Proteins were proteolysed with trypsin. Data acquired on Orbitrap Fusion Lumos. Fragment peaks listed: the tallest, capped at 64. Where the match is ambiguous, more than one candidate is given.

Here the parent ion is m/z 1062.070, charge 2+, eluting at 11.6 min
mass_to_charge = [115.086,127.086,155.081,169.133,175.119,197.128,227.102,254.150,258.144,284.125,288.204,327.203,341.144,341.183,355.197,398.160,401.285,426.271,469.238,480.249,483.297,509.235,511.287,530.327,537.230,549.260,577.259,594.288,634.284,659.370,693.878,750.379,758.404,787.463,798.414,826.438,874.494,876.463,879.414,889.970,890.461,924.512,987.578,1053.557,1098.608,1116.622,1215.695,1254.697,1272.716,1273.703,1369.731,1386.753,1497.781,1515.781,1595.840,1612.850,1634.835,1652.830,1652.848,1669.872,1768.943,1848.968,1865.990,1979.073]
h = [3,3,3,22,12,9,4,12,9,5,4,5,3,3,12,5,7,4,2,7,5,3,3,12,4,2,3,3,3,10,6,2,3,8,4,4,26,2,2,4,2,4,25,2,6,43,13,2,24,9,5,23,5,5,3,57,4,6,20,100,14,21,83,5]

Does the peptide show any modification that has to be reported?
No, there is none to report.

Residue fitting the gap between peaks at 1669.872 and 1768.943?
Delta = 99.071; match: valine (V) (residue mass 99.068).

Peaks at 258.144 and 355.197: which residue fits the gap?
Difference 97.053, in line with proline (P) (residue mass 97.053).

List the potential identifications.
SGLPVGPENGVELSKEELIR (confident)

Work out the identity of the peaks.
[(1669.87, "y15"), (1865.99, "y17"), (1612.85, "y14"), (1116.62, "y9"), (874.49, "y7"), (987.58, "y8"), (1272.72, "y11"), (1386.75, "y12"), (169.13, "int PV-CO"), (1848.97, "y17-NH3"), (1652.85, "y15-NH3"), (1768.94, "y16"), (1215.70, "y10"), (530.33, "y4"), (175.12, "y1"), (355.20, "b4"), (254.15, "int PVG"), (659.37, "y5"), (258.14, "b3"), (197.13, "int PV"), (787.46, "y6"), (401.29, "y3"), (1098.61, "y9-H2O"), (693.88, "y12 2+"), (1979.07, "y18"), (1497.78, "y13-H2O"), (327.20, "a4"), (1515.78, "y13"), (284.13, "int GPE"), (1369.73, "y12-NH3"), (227.10, "int PE"), (826.44, "y15-H2O 2+"), (798.41, "y14-NH3 2+"), (288.20, "y2"), (341.14, "int PEN"), (127.09, "int GP-CO"), (511.29, "b6"), (594.29, "int PVGPEN"), (1595.84, "y14-NH3"), (758.40, "y13 2+"), (155.08, "int GP"), (1053.56, "p-NH3 2+"), (876.46, "y16-NH3 2+"), (1254.70, "y11-H2O")]

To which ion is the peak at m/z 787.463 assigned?
The ion observed at m/z 787.463 is y6. It represents the last 6 residues (KEELIR), charge 1+.